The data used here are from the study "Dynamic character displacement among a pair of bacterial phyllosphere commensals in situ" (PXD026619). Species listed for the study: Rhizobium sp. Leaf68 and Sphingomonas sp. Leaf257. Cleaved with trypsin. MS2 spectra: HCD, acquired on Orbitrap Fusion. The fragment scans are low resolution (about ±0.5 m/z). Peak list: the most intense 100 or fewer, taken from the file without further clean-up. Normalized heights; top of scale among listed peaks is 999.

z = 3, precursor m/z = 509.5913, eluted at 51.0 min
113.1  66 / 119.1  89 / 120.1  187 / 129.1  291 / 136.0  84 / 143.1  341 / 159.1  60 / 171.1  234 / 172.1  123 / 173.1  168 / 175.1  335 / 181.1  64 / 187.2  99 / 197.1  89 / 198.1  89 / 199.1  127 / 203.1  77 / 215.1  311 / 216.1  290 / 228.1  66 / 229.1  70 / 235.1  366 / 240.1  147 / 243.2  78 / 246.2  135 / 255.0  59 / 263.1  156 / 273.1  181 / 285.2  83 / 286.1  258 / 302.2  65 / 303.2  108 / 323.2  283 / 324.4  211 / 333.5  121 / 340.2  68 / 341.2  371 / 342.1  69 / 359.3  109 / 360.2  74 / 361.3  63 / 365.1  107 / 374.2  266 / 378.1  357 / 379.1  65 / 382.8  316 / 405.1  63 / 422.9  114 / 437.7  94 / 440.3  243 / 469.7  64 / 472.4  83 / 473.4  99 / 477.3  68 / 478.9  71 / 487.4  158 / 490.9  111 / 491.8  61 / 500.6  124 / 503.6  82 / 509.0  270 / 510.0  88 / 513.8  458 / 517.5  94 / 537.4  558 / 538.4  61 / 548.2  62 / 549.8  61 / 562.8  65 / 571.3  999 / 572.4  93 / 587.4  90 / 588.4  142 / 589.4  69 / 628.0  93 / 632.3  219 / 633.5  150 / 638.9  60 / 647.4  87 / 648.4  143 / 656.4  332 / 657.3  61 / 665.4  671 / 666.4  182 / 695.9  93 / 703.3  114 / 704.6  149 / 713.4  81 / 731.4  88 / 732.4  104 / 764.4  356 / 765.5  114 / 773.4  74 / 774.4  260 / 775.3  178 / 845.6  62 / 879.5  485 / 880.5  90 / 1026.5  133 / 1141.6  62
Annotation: y1 at 175.1, y2 at 303.2, y3 at 374.2, y4 at 537.4, y5 at 665.4, y6 at 764.4, y6++ at 382.8, y7 at 879.5, y7++ at 440.3, y8 at 1026.5, y8++ at 513.8, y9 at 1141.6, y9++ at 571.3, y10++ at 628.0, y11++ at 656.4, y12++ at 713.4, b3 at 273.1, y2-H2O at 285.2, b2-NH3 at 199.1, b8-H2O++ at 422.9, y5-H2O or y11-H2O++ at 647.4, b6 or y5-NH3 at 648.4, parent-H2O+++ at 503.6, imm F at 120.1, imm Y at 136.0, y4 iso1 at 538.4, y5 iso1 at 666.4, y6 iso1 at 765.5, y7 iso1 at 880.5
Peptide candidates:
- TNGIDFDVQYAKR | 0.99
Chemical formula: C67H103N19O22
Bonds covered: 12 of 12
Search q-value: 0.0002
Observed mass: 1525.752 Da
Stretches of unproven order: none